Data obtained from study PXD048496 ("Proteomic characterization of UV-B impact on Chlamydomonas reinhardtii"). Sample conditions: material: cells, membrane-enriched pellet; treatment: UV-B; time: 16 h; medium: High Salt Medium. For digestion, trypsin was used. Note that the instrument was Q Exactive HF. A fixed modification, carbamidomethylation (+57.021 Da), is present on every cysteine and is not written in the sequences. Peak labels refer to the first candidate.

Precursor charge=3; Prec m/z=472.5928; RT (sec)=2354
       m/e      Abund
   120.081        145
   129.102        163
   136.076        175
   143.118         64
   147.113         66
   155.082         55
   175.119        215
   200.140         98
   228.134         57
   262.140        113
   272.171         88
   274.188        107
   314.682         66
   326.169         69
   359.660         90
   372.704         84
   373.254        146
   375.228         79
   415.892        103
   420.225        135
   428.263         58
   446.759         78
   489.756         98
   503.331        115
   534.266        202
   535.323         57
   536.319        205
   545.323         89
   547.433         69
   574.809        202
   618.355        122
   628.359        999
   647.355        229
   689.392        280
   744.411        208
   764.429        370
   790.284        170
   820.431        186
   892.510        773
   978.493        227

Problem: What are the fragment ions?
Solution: y1 at 175.119, y3 at 375.228, y4 at 503.331, y5 at 618.355, y6 at 689.392, y7 at 820.431, y9 at 978.493, y9²⁺ at 489.756, y11²⁺ at 574.809, y12³⁺ at 415.892, a2 at 143.118

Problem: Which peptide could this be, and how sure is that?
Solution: AVPGLSAMADKLSR
Assignment confidence: near certain